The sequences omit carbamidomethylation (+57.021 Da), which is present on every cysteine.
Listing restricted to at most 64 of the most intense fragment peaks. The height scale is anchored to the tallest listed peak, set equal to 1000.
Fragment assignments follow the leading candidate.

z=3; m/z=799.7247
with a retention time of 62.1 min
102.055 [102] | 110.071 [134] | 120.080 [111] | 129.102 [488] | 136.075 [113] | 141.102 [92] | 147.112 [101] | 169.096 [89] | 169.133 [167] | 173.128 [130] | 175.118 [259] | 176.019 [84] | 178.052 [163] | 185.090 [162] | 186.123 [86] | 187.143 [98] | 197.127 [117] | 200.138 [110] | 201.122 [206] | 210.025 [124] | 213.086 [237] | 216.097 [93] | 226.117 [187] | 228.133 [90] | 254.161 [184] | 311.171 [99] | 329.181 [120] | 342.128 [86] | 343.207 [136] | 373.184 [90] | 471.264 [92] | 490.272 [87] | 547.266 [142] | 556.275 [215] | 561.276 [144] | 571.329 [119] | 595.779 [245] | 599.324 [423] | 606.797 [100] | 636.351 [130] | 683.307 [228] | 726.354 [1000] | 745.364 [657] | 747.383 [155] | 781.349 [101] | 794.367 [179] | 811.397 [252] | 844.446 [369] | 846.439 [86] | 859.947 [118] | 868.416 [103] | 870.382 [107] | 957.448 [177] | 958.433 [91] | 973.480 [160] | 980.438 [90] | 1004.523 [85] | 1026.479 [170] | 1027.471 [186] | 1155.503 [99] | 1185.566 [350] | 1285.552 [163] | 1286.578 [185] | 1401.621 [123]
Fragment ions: [(175.12, "y1 +R"), (343.21, "y3 +PA"), (490.27, "y4 +F"), (747.38, "y6 +WA"), (844.45, "y7 +P"), (973.48, "y8 +E"), (1185.57, "y10 +PD"), (1401.62, "y12 +DT"), (471.26, "b5"), (599.32, "b6 +Q"), (811.40, "b8 +PD"), (868.42, "b9 +G"), (556.28, "b11++ +KD"), (606.80, "b12++ +T"), (794.37, "b8-NH3"), (547.27, "b11-H2O++"), (571.33, "a6"), (342.13, "internal PDE"), (102.06, "imm. E"), (120.08, "imm. F")]
Assignment: RAAATQPDGKDTPDEPWAFPAR (0.99)
Chemical formula: C105H157N31O34 | Monoisotopic mass: 2396.1509 Da | Precursor error: +0.6 ppm | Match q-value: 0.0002 | Source protein: Staphylococcal nuclease domain-containing protein 1 (Snd1, Q78PY7) | Residues: 62-83

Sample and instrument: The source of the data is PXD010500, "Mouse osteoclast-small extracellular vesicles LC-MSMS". The sample derives from Mus musculus. Conditions of this sample: strain: RAW264.7; material: small extracellular vesicles from maturing osteoclasts; treatment: RANKL 100 ng/mL and M-CSF 10 ng/mL; medium: alpha-MEM with 10% FBS; extract: 100,000 g pellet, tryptic digest. The protein sample was treated with trypsin for digestion. Spectra were acquired on Q Exactive.